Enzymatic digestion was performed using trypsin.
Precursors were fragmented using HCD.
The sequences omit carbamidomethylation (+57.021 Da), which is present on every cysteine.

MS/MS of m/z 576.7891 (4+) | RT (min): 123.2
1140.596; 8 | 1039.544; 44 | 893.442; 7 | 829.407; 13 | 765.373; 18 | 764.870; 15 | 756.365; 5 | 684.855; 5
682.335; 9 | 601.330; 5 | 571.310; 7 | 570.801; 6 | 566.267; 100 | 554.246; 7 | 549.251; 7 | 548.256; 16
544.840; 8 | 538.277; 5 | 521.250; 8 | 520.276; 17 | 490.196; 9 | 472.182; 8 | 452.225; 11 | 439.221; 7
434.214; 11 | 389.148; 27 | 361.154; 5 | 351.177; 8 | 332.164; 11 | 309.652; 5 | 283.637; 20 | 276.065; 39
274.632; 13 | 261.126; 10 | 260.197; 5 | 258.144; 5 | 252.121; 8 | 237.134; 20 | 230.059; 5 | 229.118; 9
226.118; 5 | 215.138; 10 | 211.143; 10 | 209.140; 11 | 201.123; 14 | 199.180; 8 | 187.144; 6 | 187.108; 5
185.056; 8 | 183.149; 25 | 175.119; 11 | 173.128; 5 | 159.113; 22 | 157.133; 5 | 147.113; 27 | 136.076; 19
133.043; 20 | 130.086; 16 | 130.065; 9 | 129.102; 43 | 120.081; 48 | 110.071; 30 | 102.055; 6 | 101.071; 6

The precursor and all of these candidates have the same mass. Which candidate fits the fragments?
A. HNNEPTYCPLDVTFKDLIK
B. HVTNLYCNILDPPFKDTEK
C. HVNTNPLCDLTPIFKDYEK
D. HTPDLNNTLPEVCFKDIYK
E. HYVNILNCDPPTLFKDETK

Option C, HVNTNPLCDLTPIFKDYEK. A count of matched b and y ions gives 3 for A, 3 for B, 17 for C, 2 for D and 1 for E.

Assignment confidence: near certain
Fragment ions:
* 147.113 = y1 +K
* 439.221 = y3 +YE
* 554.246 = y4 +D
* 682.335 = y5 +K
* 829.407 = y6 +F
* 1039.544 = y8 +PI
* 520.276 = y8(2+)
* 1140.596 = y9 +T
* 570.801 = y9(2+)
* 684.855 = y11(2+) +DL
* 764.870 = y12(2+) +C
* 237.134 = b2 +HV
* 351.177 = b3 +N
* 452.225 = b4 +T
* 566.267 = b5 +N
* 283.637 = b5(2+)
* 332.164 = b6(2+) +P
* 129.102 = y1-H2O
* 130.086 = y1-NH3
* 258.144 = y2-H2O
* 434.214 = b4-H2O
* 548.256 = b5-H2O
* 274.632 = b5-H2O(2+)
* 209.140 = a2
* 183.149 = int. PL-CO
* 187.144 = int. LT-CO
* 201.123 = int. DL-CO
* 211.143 = int. PL
* 215.138 = int. LT
* 229.118 = int. DL
* 276.065 = int. CD
* 389.148 = int. LCD
* 490.196 = int. CDLT
* 601.330 = int. PIFKD
* 102.055 = E immonium
* 110.071 = H immonium
* 120.081 = F immonium
* 133.043 = C(cam) immonium
* 136.076 = Y immonium
* 765.373 = y12(2+) isotope